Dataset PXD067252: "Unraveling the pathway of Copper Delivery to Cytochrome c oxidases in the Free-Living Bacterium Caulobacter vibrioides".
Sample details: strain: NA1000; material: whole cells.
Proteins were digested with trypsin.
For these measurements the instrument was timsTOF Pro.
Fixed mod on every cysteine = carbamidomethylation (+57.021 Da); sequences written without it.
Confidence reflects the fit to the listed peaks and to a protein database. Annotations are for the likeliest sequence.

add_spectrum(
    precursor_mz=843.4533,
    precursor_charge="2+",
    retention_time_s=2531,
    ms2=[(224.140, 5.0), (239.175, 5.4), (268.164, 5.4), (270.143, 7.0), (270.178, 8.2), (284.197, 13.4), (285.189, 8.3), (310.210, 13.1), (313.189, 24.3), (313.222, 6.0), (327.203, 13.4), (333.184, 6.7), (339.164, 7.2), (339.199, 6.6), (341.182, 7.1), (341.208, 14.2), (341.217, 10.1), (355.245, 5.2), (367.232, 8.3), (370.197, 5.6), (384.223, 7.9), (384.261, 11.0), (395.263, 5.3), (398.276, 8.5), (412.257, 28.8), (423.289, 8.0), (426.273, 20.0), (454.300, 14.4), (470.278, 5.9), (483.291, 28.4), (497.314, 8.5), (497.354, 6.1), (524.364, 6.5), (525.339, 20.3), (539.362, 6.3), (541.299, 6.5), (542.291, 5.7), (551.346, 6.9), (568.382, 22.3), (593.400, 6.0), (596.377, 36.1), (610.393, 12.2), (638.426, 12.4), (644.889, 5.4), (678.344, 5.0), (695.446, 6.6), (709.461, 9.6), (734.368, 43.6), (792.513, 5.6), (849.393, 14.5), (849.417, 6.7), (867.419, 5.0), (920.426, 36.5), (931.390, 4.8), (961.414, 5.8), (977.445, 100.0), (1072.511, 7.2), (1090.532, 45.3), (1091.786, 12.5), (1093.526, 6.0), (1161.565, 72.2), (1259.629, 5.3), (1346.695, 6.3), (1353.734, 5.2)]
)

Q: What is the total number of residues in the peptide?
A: Its length is 18 residues.

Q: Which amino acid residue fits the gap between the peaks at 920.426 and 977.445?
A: The spacing of 57.019 matches glycine (G), whose residue mass is 57.021.

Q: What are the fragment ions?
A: y3 +GTR 333.184 | y7 734.368 | y8 +D 849.393 | y9 +A 920.426 | y10 +G 977.445 | y11 +L 1090.532 | y12 +A 1161.565 | b3 +GLV 270.178 | b4 +A 341.217 | b5 +A 412.257 | b6 +L 525.339 | b7 +A 596.377 | b8 +L 709.461 | b15 1353.734 | y11-H2O 1072.511 | a4 313.222 | a5 384.261 | a7 568.382 | internal LVA 284.197 | internal ALGA 313.189 | internal AALA 327.203

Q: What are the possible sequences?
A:
  GLVAALALGADGVNMGTR (confidence 99%)

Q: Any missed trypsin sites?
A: No, none.

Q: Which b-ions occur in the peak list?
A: b3, b4, b5, b6, b7, b8 and b15.